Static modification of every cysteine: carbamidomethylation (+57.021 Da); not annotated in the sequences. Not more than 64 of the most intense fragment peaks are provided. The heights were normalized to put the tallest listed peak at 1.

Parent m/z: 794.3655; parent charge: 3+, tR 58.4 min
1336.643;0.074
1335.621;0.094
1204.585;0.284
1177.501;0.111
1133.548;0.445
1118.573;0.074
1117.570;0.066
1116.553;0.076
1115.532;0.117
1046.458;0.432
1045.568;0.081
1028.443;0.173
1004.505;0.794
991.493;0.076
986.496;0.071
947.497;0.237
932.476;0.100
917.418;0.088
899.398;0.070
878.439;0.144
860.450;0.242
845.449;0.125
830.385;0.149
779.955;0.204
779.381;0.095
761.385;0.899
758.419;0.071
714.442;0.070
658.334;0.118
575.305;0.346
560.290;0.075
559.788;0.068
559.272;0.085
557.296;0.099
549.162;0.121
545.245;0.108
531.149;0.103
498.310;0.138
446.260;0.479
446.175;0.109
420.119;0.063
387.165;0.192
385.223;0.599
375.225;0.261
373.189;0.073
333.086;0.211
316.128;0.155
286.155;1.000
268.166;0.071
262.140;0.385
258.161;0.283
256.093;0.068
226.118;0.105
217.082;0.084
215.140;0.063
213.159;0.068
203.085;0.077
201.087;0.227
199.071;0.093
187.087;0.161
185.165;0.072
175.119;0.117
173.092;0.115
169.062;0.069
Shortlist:
* VWVICGDSEMAEGSVWEALDK: 0.99
Modifications: only the fixed ones | Calculated monoisotopic mass: 2380.0715 Da | Intensity explained: 77% | Measured neutral mass: 2380.075 Da
Fragment annotation: 262.140 y2, 375.225 y3, 446.260 y4, 575.305 y5, 761.385 y6, 860.450 y7, 1004.505 y9, 1133.548 y10, 1204.585 y11, 1335.621 y12, 286.155 b2, 385.223 b3, 498.310 b4, 658.334 b5, 830.385 b7, 917.418 b8, 1046.458 b9, 1177.501 b10, 557.296 y5-H2O, 986.496 y9-H2O, 1115.532 y10-H2O, 1028.443 b9-H2O, 258.161 a2, 173.092 AE-CO internal, 185.165 VI-CO internal, 199.071 SE-H2O internal, 201.087 AE internal, 203.085 MA internal, 213.159 VI internal, 217.082 SE internal, 316.128 WE internal, 333.086 CGD internal, 373.189 VIC internal, 387.165 WEA internal, 420.119 CGDS internal, 559.272 WVIC internal

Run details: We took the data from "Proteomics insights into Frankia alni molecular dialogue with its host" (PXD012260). The sample is from Frankia alni ACN14a. Experimental condition: strain: ACN14a. Proteins were subjected to digestion with trypsin. Analysis was carried out on Q Exactive.